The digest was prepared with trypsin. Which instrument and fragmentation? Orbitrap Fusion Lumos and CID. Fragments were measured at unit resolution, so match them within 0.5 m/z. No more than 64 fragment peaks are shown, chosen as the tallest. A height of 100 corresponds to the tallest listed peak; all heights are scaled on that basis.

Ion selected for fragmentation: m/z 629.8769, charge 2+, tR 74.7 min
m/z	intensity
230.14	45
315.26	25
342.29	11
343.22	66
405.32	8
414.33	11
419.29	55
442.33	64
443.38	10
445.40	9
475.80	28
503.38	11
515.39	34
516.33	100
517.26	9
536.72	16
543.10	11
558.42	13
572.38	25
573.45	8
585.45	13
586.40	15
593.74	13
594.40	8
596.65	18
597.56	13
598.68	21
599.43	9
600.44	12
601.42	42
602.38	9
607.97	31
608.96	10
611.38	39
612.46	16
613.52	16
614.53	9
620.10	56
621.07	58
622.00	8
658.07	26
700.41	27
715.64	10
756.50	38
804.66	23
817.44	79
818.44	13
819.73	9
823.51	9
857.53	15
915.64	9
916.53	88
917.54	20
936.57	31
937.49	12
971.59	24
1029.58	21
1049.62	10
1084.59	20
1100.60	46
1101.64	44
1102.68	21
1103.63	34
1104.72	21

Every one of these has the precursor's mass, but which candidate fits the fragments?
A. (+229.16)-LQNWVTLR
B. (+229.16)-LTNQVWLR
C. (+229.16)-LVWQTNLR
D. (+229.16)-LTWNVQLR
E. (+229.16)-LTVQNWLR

(+229.16)-LVWQTNLR, choice C. b and y ions that find a matching peak: 5 for A, 6 for B, 9 for C, 6 for D and 5 for E.

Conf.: very high
Interpreted peaks: 315.26: a1, 343.22: b1, 414.33: a2, 442.33: b2, 443.38: b2 isotope, 503.38: y4, 600.44: a3, 621.07: precursor-H2O^2, 756.50: b4, 817.44: y6, 818.44: y6 isotope, 857.53: b5, 916.53: y7, 917.54: y7 isotope, 971.59: b6, 1084.59: b7